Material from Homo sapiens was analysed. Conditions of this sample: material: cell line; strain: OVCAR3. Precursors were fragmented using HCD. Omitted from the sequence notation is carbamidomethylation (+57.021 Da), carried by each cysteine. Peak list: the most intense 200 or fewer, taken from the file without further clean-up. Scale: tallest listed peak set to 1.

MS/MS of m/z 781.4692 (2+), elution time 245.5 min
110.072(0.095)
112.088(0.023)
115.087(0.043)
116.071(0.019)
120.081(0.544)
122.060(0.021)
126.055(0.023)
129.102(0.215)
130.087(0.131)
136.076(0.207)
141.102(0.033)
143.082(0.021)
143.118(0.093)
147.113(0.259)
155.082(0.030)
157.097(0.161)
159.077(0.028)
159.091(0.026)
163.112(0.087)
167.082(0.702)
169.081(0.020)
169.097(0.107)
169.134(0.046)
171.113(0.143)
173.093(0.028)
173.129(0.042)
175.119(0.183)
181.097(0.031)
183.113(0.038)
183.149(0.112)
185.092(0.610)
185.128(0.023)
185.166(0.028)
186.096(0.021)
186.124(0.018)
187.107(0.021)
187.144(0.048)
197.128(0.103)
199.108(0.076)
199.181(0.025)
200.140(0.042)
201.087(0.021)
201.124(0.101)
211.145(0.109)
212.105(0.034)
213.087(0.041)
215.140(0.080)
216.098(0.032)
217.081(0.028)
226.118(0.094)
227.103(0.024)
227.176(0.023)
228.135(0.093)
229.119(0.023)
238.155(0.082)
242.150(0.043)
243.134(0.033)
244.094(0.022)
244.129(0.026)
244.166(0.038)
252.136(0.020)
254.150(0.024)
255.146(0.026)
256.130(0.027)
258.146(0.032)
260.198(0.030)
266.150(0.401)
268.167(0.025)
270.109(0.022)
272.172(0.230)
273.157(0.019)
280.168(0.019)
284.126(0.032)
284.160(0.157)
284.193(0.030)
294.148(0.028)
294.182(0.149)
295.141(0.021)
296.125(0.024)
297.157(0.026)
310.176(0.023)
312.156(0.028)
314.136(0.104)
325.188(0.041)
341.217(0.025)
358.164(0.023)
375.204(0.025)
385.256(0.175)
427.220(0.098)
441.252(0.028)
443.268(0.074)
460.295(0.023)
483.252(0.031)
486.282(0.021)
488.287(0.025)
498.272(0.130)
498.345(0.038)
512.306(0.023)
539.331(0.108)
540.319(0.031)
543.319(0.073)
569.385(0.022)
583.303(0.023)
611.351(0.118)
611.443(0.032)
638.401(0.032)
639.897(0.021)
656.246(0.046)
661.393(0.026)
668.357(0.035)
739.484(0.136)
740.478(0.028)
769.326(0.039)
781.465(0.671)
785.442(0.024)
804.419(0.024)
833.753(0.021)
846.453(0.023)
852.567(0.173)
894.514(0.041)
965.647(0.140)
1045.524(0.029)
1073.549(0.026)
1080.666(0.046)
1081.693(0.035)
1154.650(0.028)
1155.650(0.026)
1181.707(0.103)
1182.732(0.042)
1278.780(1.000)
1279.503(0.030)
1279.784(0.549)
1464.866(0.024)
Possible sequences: {"PSVPTDLLQLLLPR": "99%"}
Mods: none
Formula: C72H124N18O20
Theoretical neutral mass: 1560.9239 Da
Precursor error: -0.1 ppm
From protein: Galectin-3-binding protein (LGALS3BP, Q08380)
Protein positions: 297-310
Taxon: Homo sapiens
Residues whose order the peaks leave open: P4-D6, Q9-L10
Ion assignments: [(1278.780, "y11"), (167.082, "b2-H2O"), (781.465, "p++"), (185.092, "b2"), (1279.784, "y11 isotope"), (266.150, "b3-H2O"), (272.172, "y2"), (175.119, "y1"), (385.256, "y3"), (852.567, "y7"), (157.097, "a2"), (284.160, "b3"), (171.113, "PT-CO internal"), (965.647, "y8"), (739.484, "y6"), (183.149, "LP-CO internal"), (211.145, "LP internal"), (169.097, "SV-H2O internal"), (314.136, "PTD internal"), (197.128, "VP internal"), (201.124, "DL-CO internal"), (427.220, "PTDL internal"), (199.108, "PT internal"), (169.134, "VP-CO internal"), (242.150, "LQ internal"), (498.345, "y4"), (181.097, "PT-H2O internal"), (217.081, "TD internal"), (255.146, "y2-NH3"), (199.181, "LL-CO internal"), (1464.866, "y13"), (296.125, "PTD-H2O internal"), (112.088, "Imm-R-NH3"), (227.176, "LL internal"), (229.119, "DL internal"), (186.096, "b2 isotope"), (639.897, "y11++"), (187.107, "SV internal")]